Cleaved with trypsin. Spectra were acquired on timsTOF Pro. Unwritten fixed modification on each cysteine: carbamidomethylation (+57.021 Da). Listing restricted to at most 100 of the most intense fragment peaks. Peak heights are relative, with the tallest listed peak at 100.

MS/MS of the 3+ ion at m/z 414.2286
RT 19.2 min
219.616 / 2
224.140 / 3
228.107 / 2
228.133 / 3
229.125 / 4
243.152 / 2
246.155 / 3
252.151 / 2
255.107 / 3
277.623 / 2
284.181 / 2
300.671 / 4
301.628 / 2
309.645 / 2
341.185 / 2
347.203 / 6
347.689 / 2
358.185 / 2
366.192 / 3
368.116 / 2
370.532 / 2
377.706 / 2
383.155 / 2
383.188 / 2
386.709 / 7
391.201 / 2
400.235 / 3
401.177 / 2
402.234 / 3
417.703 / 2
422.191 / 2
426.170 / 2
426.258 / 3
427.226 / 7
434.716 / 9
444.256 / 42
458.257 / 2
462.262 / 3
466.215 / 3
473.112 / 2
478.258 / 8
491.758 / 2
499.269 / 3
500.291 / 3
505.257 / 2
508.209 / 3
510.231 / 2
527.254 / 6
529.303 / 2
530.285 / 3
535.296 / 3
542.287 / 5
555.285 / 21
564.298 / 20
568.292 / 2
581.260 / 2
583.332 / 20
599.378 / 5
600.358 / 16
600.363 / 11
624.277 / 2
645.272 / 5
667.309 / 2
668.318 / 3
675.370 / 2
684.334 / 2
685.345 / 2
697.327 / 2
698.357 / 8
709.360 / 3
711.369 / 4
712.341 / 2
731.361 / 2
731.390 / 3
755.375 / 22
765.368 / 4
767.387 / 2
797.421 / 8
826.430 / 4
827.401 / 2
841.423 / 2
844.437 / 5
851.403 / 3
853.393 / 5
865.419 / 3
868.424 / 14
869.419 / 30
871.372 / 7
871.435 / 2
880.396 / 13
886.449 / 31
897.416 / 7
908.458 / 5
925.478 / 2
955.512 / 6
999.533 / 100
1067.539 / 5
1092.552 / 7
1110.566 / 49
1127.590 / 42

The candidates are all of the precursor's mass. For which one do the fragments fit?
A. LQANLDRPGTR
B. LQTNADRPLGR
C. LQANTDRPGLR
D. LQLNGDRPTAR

It is D, LQLNGDRPTAR.

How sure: 99%
Fragment assignments: 246.155 is y2, 347.203 is y3, 444.256 is y4, 600.358 is y5, 386.709 is y7++, 886.449 is y8, 999.533 is y9, 1127.590 is y10, 564.298 is y10++, 797.421 is b7, 427.226 is y4-NH3, 583.332 is y5-NH3, 698.357 is y6-NH3, 755.375 is y7-NH3, 377.706 is y7-H2O++, 869.419 is y8-NH3, 491.758 is y9-NH3++, 1110.566 is y10-NH3, 224.140 is b2-H2O, 228.133 is int LN